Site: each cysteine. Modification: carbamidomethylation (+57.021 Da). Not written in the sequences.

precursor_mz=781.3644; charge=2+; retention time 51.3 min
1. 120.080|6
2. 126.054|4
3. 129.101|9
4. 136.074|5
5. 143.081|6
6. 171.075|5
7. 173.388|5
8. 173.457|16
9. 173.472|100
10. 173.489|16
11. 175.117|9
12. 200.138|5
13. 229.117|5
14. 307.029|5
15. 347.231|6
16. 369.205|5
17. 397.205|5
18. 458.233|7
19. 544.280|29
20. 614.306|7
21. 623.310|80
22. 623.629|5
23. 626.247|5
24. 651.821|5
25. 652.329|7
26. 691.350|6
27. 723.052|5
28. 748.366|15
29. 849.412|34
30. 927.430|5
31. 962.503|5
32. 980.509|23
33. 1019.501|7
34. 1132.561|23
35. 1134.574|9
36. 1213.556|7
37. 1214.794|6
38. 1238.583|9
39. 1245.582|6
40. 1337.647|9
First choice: GDSGP(ox)P(ox)GLTGFP(ox)GAAGR
Assignment confidence: 75%
Neutral mass: 1560.714 Da
Fragment matches: 120.080 (imm(F)) | 143.081 (int AA) | 171.075 (int GP(ox)) | 175.117 (y1) | 397.205 (int P(ox)P(ox)GL) | 544.280 (y6) | 614.306 (y13-H2O 2+) | 623.310 (y13 2+) | 651.821 (y14 2+) | 652.329 (y14 2+ M+1) | 691.350 (y7) | 748.366 (y8) | 849.412 (y9) | 962.503 (y10) | 1132.561 (y12)

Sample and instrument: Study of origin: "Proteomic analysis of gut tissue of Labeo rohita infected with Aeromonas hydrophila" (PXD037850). The sample derives from Labeo rohita. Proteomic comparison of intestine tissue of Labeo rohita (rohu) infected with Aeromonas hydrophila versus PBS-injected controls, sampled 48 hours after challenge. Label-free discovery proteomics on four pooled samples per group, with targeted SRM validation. The sample: material: intestine tissue; treatment: vehicle (PBS injection); time: 48 hours post infection. Proteins were subjected to digestion with trypsin. Fragment spectra were generated by HCD and measured on Orbitrap Fusion.